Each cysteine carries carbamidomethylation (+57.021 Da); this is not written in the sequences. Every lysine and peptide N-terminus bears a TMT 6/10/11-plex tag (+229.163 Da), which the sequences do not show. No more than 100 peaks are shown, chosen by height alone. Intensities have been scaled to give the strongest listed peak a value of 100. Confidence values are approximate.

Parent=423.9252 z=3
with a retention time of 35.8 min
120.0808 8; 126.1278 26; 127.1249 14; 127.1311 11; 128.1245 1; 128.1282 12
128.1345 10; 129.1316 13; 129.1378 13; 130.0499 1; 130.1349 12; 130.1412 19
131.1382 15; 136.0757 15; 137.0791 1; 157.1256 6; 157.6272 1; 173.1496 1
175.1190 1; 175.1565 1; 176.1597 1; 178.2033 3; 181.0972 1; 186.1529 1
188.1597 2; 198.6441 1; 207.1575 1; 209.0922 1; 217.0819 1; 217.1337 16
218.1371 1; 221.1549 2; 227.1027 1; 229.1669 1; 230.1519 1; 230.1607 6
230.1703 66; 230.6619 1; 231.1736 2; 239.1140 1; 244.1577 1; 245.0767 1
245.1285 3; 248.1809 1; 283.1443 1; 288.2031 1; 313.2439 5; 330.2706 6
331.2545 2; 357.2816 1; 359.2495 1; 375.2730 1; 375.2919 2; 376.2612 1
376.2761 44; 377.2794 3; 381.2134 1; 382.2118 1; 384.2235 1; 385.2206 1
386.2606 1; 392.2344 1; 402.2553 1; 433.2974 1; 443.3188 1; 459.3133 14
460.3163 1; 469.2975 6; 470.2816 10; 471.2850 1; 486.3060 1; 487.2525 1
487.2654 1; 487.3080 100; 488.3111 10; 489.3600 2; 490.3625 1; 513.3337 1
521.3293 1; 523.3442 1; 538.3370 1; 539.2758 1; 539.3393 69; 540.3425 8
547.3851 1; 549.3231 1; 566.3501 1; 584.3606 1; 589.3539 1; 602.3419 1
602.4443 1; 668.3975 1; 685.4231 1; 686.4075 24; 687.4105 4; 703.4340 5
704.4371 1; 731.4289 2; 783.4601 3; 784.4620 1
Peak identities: 376.2761 [y1 +K], 539.3393 [y2 +Y], 686.4075 [y3 +F], 783.4601 [y4 +P], 392.2344 [y4++], 487.3080 [b3 +GLS], 584.3606 [b4 +P], 731.4289 [b5 +F], 359.2495 [y1-NH3], 521.3293 [y2-H2O], 668.3975 [y3-H2O], 469.2975 [b3-H2O], 566.3501 [b4-H2O], 459.3133 [a3], 703.4340 [a5], 217.1337 [internal-PF-CO], 245.1285 [internal-PF], 120.0808 [imm. F], 136.0757 [imm. Y], 230.1703 [tag ion], 126.1278 [reporter], 127.1249 [reporter], 127.1311 [reporter], 128.1245 [reporter], 128.1282 [reporter], 128.1345 [reporter], 129.1316 [reporter], 129.1378 [reporter], 130.1349 [reporter], 130.1412 [reporter], 131.1382 [reporter], 137.0791 [imm. Y iso1], 218.1371 [internal-PF-CO iso1], 231.1736 [tag ion iso1], 377.2794 [y1 iso1], 460.3163 [a3 iso1], 488.3111 [b3 iso1], 540.3425 [y2 iso1], 687.4105 [y3 iso1], 704.4371 [a5 iso1], 784.4620 [y4 iso1]
Sequences that fit:
* GLSPFYK (secure)
Precursor error: +0.2 ppm | Taxon: Mus musculus | Residues whose order the peaks leave open: G1-S3

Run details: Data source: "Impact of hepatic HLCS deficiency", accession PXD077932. Sample from Mus musculus. Recorded for this sample: run type: fraction series; material: liver; genotype: Hlcs floxed; time: 24 h fasted; tmt mix: eGFP-injected control and iCre-injected Hlcs liver knockout; fraction: 4. Protease: trypsin. Run on Orbitrap Fusion Lumos, fragmented with HCD.